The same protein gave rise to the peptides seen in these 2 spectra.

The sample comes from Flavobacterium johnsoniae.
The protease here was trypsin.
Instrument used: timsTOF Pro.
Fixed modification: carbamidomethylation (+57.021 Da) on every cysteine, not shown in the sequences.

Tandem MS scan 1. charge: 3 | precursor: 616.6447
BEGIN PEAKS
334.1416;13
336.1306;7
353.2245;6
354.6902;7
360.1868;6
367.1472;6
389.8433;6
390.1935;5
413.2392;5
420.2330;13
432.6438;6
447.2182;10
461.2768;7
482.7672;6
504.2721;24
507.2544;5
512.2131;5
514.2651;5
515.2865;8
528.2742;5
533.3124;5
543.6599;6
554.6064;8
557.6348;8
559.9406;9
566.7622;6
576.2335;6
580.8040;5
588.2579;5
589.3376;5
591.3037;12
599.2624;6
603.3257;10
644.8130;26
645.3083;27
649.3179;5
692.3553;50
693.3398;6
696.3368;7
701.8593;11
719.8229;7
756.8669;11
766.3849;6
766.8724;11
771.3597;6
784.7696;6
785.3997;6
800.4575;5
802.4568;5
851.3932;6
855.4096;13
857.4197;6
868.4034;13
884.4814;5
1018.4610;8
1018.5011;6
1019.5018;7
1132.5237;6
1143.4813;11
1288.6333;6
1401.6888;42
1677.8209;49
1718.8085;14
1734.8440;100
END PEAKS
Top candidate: IGFELGVNYYTSNDKK
How sure: 0.99
Fragment annotation:
* 1734.84 = y15
* 692.36 = y6
* 1677.82 = y14
* 1401.69 = y12
* 644.81 = y11^2+
* 504.27 = y4
* 855.41 = y7
* 591.30 = y5
* 756.87 = y13-18^2+
* 447.22 = b4
* 559.94 = y14^3+
* 1019.50 = y8 13C
* 566.76 = y9^2+
* 851.39 = b15^2+
* 1018.50 = y8
* 1288.63 = y11
* 1132.52 = y9

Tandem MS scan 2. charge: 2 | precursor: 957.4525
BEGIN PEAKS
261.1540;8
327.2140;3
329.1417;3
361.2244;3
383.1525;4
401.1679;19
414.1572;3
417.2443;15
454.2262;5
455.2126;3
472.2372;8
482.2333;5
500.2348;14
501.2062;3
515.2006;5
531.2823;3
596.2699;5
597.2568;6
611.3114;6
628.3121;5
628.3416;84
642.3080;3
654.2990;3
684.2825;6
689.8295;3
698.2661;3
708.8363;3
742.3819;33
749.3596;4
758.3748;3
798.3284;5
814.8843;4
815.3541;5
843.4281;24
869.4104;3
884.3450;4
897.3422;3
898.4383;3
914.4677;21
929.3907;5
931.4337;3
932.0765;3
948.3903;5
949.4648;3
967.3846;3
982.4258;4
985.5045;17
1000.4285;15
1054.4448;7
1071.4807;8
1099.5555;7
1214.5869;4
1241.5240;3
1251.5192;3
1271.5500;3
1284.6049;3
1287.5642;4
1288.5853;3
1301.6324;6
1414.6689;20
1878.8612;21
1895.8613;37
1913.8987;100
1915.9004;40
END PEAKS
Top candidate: DGLDVNSNNAATNPNGVNK
How sure: 0.99
Fragment annotation:
* 1913.90 = precursor
* 628.34 = y6
* 742.38 = y7
* 843.43 = y8
* 914.47 = y9
* 1414.67 = y14
* 401.17 = b4
* 985.50 = y10
* 1000.43 = b10
* 417.24 = y4
* 500.23 = b5
* 472.24 = a5
* 261.15 = y2
* 1071.48 = b11
* 1099.56 = y11
* 1054.44 = b11-17
* 611.31 = y6-17
* 684.28 = b7-17
* 597.26 = b6-17
* 596.27 = b6-18
* 815.35 = b8
* 929.39 = b9
* 482.23 = b5-18
* 798.33 = b8-17
* 982.43 = b10-18
* 383.15 = b4-18
* 814.88 = y16^2+
* 531.28 = y5
* 642.31 = y13-17^2+

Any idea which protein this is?
Outer membrane protein beta-barrel domain-containing protein (Fjoh_1311, A5FKD0).

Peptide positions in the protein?
IGFELGVNYYTSNDKK (93-108), DGLDVNSNNAATNPNGVNK (264-282).

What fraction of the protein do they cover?
Sequence coverage is 11% (35 of 308 residues).